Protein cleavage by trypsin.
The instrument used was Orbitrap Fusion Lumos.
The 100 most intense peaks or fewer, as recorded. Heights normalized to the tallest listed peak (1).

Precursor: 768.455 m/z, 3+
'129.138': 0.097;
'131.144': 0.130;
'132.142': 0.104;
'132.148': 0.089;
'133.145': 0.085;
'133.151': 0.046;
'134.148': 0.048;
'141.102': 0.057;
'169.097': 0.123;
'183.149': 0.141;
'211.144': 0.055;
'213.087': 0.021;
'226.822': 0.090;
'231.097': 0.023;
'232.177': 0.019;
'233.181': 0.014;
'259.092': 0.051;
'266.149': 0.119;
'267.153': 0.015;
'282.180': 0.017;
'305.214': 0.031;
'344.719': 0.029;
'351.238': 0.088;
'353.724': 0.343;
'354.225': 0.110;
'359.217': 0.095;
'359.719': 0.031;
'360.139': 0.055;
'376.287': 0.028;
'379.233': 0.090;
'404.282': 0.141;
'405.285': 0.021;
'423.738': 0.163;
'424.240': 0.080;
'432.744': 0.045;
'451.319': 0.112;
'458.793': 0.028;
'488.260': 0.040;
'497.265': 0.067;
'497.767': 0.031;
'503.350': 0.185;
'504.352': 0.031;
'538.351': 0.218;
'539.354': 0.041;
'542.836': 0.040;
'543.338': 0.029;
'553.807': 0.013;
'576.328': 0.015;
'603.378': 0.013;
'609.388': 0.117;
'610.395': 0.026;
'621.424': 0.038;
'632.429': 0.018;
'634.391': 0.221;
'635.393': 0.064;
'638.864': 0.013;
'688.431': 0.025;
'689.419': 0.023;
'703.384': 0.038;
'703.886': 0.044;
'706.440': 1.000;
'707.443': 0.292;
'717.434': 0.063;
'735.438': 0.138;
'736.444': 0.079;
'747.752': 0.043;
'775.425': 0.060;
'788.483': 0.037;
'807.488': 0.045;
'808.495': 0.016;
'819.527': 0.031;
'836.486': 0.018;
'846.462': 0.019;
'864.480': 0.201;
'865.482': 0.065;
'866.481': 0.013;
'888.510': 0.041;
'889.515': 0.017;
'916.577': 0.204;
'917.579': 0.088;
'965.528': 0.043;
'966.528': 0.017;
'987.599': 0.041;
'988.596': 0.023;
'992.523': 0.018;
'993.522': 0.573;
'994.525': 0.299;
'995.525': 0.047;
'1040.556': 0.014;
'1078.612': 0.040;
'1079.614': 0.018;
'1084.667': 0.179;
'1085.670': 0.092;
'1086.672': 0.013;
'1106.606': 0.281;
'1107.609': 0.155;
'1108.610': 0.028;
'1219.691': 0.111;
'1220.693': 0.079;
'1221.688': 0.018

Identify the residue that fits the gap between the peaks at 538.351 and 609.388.
Difference 71.037, in line with alanine (A) (residue mass 71.037).

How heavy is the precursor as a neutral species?
The calculation (m/z − 1.00728) × 3 returns 2302.343 Da.

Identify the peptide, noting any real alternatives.
#1 (tmtpro)-VVMTEELLPAPIPASK(tmtpro) [99%]

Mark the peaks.
reporter ion (129.138) | reporter ion (131.144) | reporter ion (132.142) | reporter ion (132.148) | reporter ion (133.145) | reporter ion (133.151) | reporter ion (134.148) | PA-CO internal (141.102) | PA internal (169.097) | LP-CO internal (183.149) | LP internal (211.144) | TE-H2O internal (213.087) | TE internal (231.097) | EE internal (259.092) | PAP internal (266.149) | PAP internal+i (267.153) | LPA internal (282.180) | intact tag (305.214) | y4-H2O^2 (344.719) | y4^2 (353.724) | y4^2+i (354.225) | TEE internal (360.139) | a1 (376.287) | LPAP internal (379.233) | b1 (404.282) | b1+i (405.285) | y1 (451.319) | y6^2 (458.793) | b2 (503.350) | b2+i (504.352) | y2 (538.351) | y2+i (539.354) | y8^2 (542.836) | y8^2+i (543.338) | y3 (609.388) | y3+i (610.395) | b3 (634.391) | b3+i (635.393) | y4-H2O (688.431) | y4-NH3 (689.419) | y4 (706.440) | a4 (707.443) | b4-H2O (717.434) | b4 (735.438) | b4+i (736.444) | y5 (819.527) | a5 (836.486) | b5-H2O (846.462) | b5 (864.480) | b5+i (865.482) | b5+2i (866.481) | y6 (916.577) | y6+i (917.579) | a6 (965.528) | a6+i (966.528) | b6 (993.522) | b6+i (994.525) | b6+2i (995.525) | a7 (1078.612) | a7+i (1079.614) | y8 (1084.667) | y8+i (1085.670) | y8+2i (1086.672) | b7 (1106.606) | b7+i (1107.609) | b7+2i (1108.610) | b8 (1219.691) | b8+i (1220.693) | b8+2i (1221.688)
Another precursor seems to contribute: (tmtpro)-NAIGDIVSM(ox)FEANGLK(tmtpro), charge 3, m/z 768.42; its peaks: b3 (603.378) | y3 (621.424) | b5 (775.425) | b6 (888.510)